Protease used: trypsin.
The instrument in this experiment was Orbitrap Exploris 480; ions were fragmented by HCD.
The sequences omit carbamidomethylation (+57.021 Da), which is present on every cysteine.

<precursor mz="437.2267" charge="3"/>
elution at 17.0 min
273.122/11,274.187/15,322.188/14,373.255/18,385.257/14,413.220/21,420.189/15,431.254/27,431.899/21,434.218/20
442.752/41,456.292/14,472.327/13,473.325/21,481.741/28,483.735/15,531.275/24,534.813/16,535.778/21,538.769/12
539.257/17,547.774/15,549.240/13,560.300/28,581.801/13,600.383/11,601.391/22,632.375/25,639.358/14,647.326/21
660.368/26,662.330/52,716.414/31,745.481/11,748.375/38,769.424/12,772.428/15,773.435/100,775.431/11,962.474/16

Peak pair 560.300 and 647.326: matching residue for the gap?
Spacing 87.026 -> serine (S), residue mass 87.032.

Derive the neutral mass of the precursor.
Applying (m/z − 1.00728) × 3 yields 1308.658 Da.

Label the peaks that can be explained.
748.375 = y6, 481.741 = y8^2, 560.300 = y4, 531.275 = y9^2, 647.326 = y5, 962.474 = y8, 581.801 = y10^2

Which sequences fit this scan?
* FTVDVTSPCKR: 0.90